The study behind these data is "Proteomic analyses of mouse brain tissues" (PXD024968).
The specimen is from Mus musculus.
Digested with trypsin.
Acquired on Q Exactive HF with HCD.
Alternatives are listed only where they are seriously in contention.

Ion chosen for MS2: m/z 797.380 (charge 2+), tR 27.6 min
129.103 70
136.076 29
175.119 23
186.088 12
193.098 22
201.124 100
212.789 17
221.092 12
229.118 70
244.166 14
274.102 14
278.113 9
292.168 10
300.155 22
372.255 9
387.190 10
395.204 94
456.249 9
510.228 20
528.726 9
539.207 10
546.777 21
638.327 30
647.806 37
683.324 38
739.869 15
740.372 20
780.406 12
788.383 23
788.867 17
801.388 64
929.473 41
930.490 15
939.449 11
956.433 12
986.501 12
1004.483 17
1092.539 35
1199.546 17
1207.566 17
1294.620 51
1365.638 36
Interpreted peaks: 175.12 -> y1 +R, 395.20 -> y3 +GY, 510.23 -> y4 +D, 638.33 -> y5 +K, 801.39 -> y6 +Y, 929.47 -> y7 +K, 1092.54 -> y8 +Y, 546.78 -> y8²⁺, 1207.57 -> y9 +D, 1294.62 -> y10 +S, 647.81 -> y10²⁺, 1365.64 -> y11 +A, 683.32 -> y11²⁺, 739.87 -> y12²⁺ +I, 229.12 -> b2 +DI, 300.16 -> b3 +A, 387.19 -> b4 +S, 956.43 -> b8, 1199.55 -> b10 +KD, 456.25 -> y7-H2O²⁺, 201.12 -> a2, 788.38 -> precursor-H2O²⁺, 788.87 -> precursor-NH3²⁺, 193.10 -> int(GY-CO), 221.09 -> int(GY), 274.10 -> int(ASD), 292.17 -> int(YK), 136.08 -> imm Y, 740.37 -> y12²⁺ M+1
Sequence: DIASDYKYKDGYR
Certainty: 0.99
Other candidates: none close
PTMs: none
Calculated mass: 1592.7471 Da
Matched intensity: 81%
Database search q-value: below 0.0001
Observed mass: 1592.745 Da